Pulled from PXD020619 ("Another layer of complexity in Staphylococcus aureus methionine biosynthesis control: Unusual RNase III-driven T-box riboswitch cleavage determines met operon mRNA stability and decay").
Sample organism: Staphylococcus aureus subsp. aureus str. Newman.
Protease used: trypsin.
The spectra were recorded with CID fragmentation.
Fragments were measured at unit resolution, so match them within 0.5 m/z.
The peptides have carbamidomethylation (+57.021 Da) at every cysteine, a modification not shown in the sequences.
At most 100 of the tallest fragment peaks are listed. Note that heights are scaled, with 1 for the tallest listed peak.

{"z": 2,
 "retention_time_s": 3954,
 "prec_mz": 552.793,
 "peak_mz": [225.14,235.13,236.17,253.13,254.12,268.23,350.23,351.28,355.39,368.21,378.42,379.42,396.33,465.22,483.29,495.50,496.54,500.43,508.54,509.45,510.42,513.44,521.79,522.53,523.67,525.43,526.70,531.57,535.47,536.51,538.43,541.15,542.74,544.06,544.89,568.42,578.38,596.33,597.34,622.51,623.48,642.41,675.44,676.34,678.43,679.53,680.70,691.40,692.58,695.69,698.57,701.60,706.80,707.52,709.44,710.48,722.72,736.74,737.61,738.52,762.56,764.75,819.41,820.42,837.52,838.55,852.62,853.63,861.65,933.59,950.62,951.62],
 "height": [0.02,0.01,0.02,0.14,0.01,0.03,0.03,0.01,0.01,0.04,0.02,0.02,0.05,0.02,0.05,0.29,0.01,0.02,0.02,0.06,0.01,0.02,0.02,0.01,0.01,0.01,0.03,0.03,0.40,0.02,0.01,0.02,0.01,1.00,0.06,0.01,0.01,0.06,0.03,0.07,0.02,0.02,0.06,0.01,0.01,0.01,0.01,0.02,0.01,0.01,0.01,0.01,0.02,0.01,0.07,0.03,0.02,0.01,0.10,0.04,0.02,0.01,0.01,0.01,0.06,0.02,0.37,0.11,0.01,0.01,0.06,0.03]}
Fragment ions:
- 236.17: b2-NH3
- 253.13: b2
- 268.23: y2
- 350.23: b3-H2O
- 368.21: b3
- 378.42: y3-H2O
- 396.33: y3
- 483.29: b4
- 495.50: y8++
- 509.45: y4
- 510.42: y4 iso1
- 544.06: parent-H2O++
- 596.33: b5
- 622.51: y5
- 623.48: y5 iso1
- 691.40: b6-H2O
- 692.58: b6-H2O iso1
- 709.44: b6
- 710.48: b6 iso1
- 737.61: y6
- 738.52: y6 iso1
- 837.52: b7
- 838.55: b7 iso1
- 852.62: y7
- 853.63: y7 iso1
- 950.62: b8
- 951.62: b8 iso1
Top hit: DHDDLIQLK(+8) (confidence 0.99)
Modifications: a heavy SILAC label on K9; Explained intensity: 71%; Cleavages seen: 8 of 8; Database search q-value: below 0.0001; Protein match: L-threonine dehydratase biosynthetic IlvA (ilvA, Q99SJ1); Position in protein: 390-398; Organism: Staphylococcus aureus; Neutral mass: 1103.571 Da